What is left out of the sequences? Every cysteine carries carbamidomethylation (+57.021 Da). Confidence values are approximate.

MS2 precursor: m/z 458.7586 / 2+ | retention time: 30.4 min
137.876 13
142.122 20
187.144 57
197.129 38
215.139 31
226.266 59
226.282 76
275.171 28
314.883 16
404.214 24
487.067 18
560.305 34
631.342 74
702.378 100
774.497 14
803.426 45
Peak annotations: y8 702.378; y7 631.342; a2 187.144; y9 803.426; b2-H2O 197.129; y6 560.305; b2 215.139; y3 275.171; y4 404.214
Proposed peptide: LTAAGVEGAK
Confidence: 0.99
Mods: none; Molecular formula: C39H69N11O14; Theoretical neutral mass: 915.5025 Da; Precursor error: +0.1 ppm; Protein: PB1 domain-containing protein (CHLRE_10g430501v5, A0A2K3D9U2); Species: Chlamydomonas reinhardtii; Precursor neutral mass: 915.503 Da; Order taken from the database: G5-V6, G8-K10

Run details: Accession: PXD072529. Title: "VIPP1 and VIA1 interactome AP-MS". The study covers Synechocystis sp. PCC 6803 and Chlamydomonas reinhardtii. The sample: extract: co-immunoprecipitation eluate, in-gel trypsin digest. Enzymatic digestion was performed using trypsin. Fragmented using HCD.